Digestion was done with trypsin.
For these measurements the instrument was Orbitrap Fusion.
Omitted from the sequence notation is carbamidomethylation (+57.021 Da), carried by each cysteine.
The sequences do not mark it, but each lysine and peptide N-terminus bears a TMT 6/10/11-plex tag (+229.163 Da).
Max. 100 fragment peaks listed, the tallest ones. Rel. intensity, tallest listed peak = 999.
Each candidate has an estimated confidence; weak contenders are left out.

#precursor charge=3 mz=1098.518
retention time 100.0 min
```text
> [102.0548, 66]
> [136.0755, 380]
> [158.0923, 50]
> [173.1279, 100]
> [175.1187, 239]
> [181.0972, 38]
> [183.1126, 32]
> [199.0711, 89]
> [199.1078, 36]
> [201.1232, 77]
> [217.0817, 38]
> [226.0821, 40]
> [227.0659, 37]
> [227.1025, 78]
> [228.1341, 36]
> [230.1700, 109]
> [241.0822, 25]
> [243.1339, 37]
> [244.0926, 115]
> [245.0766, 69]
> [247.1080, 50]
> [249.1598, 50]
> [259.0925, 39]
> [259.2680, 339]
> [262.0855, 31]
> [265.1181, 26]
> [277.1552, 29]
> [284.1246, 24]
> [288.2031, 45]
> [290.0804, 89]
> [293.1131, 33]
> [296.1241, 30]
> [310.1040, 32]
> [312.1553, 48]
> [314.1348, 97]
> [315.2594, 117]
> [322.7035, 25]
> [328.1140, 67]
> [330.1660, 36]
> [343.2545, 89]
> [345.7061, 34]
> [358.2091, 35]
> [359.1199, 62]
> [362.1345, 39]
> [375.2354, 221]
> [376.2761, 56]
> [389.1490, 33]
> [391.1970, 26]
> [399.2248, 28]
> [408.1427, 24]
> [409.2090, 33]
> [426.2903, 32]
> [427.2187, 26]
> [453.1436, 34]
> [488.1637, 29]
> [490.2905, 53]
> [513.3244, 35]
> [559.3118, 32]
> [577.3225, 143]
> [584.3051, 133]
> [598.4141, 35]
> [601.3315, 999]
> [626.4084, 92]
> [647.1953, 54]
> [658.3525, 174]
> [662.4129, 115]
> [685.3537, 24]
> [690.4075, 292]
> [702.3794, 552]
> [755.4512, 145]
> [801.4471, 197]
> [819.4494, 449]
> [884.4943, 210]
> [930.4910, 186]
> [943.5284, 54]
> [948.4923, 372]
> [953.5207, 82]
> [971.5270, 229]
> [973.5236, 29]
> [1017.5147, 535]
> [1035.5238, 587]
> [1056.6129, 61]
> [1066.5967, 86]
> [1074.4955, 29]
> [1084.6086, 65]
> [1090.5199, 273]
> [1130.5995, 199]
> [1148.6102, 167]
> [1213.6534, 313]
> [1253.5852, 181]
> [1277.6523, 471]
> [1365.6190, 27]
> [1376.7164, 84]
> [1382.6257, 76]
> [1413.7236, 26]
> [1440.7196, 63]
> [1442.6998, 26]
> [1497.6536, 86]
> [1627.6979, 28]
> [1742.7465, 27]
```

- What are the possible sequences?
  1. IM(+15.99)SLEESLEYLNEDEYCEVTPESIR | 99%

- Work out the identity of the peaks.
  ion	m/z
E immonium	102.0548
Y immonium	136.0755
y1-NH3	158.0923
internal SL-CO	173.1279
y1	175.1187
internal TP-H2O	181.0972
internal SL-H2O	183.1126
internal ES-H2O	199.0711
internal TP	199.1078
internal SL	201.1232
internal ES	217.0817
internal NE-H2O	226.0821
internal ED-H2O	227.0659
internal PE	227.1025
internal LN	228.1341
cleaved tag	230.1700
internal EE-H2O	241.0822
internal LE	243.1339
internal NE	244.0926
internal ED	245.0766
internal YL-CO	249.1598
internal EE	259.0925
internal CE-CO	262.0855
internal EY-CO	265.1181
internal YL	277.1552
y2	288.2031
internal CE	290.0804
internal EY	293.1131
internal PES-H2O	296.1241
internal SLE-H2O	312.1553
internal PES	314.1348
a1	315.2594
internal SLE	330.1660
b1	343.2545
y3-NH3	358.2091
internal NED	359.1199
y3	375.2354
internal CEV	389.1490
internal YLN	391.1970
internal DEY	408.1427
b2-CH4SO	426.2903
internal EVTP	427.2187
internal EYC	453.1436
internal NEDE	488.1637
b2	490.2905
b3-CH4SO	513.3244
b3-H2O	559.3118
b3	577.3225
y5-NH3	584.3051
y5	601.3315
b4-CH4SO	626.4084
a4	662.4129
y6-NH3	685.3537
b4	690.4075
y6	702.3794
b5-CH4SO	755.4512
y7	801.4471
b5	819.4494
b6-CH4SO	884.4943
y8	930.4910
b6	948.4923
b7-CH4SO	971.5270
b7-H2O	1017.5147
b7	1035.5238
b8-CH4SO	1084.6086
y9	1090.5199
b8-H2O	1130.5995
b8	1148.6102
b9-CH4SO	1213.6534
y10	1253.5852
b9	1277.6523
b10-CH4SO	1376.7164
y11	1382.6257
b10	1440.7196
y12	1497.6536

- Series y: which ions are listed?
  y1, y2, y3, y5, y6, y7, y8, y9, y10, y11 and y12.